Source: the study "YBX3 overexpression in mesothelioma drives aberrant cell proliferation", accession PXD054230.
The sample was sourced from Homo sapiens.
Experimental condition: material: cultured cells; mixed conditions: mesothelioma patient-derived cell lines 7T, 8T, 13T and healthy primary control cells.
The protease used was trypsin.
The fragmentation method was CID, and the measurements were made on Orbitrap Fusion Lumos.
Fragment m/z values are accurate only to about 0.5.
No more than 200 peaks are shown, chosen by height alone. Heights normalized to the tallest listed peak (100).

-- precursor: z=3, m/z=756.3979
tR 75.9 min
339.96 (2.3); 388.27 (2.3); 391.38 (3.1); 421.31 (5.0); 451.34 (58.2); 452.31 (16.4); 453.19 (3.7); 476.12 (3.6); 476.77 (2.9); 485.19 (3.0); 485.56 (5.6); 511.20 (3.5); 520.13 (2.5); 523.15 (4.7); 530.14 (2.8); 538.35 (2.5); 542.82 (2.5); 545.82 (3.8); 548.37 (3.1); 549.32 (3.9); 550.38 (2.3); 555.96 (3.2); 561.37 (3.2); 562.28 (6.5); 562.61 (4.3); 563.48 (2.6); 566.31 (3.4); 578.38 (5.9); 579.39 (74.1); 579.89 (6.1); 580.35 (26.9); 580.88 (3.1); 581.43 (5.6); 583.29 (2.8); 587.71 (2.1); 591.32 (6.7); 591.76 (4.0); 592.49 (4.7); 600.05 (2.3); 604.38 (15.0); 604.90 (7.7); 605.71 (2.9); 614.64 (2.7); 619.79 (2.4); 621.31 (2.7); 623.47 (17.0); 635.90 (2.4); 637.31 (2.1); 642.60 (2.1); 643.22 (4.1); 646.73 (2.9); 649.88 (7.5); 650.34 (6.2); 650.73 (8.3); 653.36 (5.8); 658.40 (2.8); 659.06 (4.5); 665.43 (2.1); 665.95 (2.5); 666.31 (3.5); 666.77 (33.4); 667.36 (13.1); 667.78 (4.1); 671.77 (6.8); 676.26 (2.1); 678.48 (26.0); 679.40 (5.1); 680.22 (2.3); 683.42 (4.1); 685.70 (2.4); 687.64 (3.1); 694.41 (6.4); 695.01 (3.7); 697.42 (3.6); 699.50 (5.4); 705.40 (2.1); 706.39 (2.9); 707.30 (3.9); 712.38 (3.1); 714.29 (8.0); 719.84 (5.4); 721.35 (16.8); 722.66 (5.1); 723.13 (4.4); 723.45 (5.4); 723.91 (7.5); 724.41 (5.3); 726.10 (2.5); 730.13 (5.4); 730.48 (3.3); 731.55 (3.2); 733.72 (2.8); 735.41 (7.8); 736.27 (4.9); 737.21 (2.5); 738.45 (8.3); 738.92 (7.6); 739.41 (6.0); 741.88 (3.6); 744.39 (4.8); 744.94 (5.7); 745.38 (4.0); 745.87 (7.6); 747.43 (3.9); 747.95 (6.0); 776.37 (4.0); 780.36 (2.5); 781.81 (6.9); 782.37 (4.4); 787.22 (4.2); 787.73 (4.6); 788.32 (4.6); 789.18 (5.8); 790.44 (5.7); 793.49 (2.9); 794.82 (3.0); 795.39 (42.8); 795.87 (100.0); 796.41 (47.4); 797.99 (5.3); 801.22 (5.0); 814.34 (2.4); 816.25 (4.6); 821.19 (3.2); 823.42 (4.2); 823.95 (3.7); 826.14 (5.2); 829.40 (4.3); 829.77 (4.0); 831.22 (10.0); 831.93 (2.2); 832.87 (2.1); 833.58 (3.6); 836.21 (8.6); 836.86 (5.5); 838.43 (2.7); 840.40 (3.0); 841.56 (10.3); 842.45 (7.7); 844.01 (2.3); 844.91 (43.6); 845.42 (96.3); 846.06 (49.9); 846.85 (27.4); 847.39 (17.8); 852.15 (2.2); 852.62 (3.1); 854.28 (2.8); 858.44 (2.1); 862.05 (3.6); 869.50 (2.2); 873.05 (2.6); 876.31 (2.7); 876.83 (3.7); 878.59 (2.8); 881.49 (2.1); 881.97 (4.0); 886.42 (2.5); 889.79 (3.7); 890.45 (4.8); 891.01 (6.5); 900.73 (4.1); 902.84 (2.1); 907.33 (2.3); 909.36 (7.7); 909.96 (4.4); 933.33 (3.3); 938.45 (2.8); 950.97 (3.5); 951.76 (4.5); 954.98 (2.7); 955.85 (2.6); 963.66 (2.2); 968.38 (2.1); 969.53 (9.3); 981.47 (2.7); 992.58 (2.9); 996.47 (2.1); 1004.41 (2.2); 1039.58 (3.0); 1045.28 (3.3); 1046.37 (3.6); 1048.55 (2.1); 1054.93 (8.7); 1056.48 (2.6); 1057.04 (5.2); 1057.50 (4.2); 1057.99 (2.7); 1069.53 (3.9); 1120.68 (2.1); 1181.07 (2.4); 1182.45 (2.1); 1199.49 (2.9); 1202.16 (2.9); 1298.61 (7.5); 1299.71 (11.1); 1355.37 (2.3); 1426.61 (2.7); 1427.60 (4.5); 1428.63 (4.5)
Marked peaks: 451.34: y1; 579.39: y2; 678.48: y3; 841.56: y4; 969.53: y5; 694.41: b3; 823.42: b4; 938.45: b5; 1039.58: b6; 1298.61: b8; 795.87: b10^2; 844.91: b11^2; 836.21: b11-H2O^2; 452.31: y1 isotope; 679.40: y3 isotope
Best match: (tmtpro)-EFLEDTC(cam)VQYVQK(tmtpro) (99%)
Mods: a TMTpro tag on the N-terminus, carbamidomethylation on C7 and a TMTpro tag on K13 | Formula: C89[13C]14H161N19[15N]4O31S | Bonds covered: 9 of 12 | Taxon: Homo sapiens | Measured neutral mass: 2266.172 Da | Residues the ladder does not order: E1-L3, C7-V8